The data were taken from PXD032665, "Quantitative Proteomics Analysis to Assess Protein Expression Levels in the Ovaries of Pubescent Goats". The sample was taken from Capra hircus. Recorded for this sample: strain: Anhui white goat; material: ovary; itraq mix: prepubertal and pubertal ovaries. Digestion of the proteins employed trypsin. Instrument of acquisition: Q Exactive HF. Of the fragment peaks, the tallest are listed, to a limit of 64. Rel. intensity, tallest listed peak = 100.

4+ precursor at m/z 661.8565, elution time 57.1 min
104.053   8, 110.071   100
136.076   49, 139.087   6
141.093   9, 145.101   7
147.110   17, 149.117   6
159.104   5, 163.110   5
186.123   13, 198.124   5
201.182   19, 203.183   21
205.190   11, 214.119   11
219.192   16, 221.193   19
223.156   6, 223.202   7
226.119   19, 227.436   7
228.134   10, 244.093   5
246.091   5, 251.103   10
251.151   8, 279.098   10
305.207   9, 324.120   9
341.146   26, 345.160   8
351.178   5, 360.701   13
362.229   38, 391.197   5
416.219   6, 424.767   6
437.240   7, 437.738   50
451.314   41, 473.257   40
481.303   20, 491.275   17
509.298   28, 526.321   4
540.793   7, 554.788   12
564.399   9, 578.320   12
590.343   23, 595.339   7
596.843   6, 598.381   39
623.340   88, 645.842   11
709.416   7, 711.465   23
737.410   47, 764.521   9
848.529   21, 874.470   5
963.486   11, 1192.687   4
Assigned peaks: 104.053 -> Imm-M | 110.071 -> Imm-H | 136.076 -> Imm-Y | 198.124 -> int. PQ-CO | 223.156 -> int. HL-CO | 226.119 -> int. PQ | 228.134 -> int. LN | 244.093 -> int. QD | 246.091 -> int. MN | 251.103 -> int. DY-CO | 251.151 -> int. HL | 279.098 -> int. DY | 341.146 -> int. PQD | 362.229 -> b1 | 391.197 -> int. YLN | 424.767 -> y4++ | 451.314 -> y1 | 481.303 -> a2 | 509.298 -> b2 | 595.339 -> a3 | 596.843 -> y7++ | 598.381 -> y2 | 623.340 -> b3 | 711.465 -> y3 | 848.529 -> y4 | 963.486 -> b6 | 1192.687 -> y7
Likeliest peptide: (itraq8)-GFNPQDYLNVMNVHLFK(itraq8)
Reliability: 99%
Also possible: n/a
Elemental formula: C108[13C]14H186N30[15N]2O31S
Error: -4.7 ppm
Matched intensity: 55%
Measured neutral mass: 2643.397 Da
Order not shown by the fragments: P4-D6, Y7-V10, M11-V13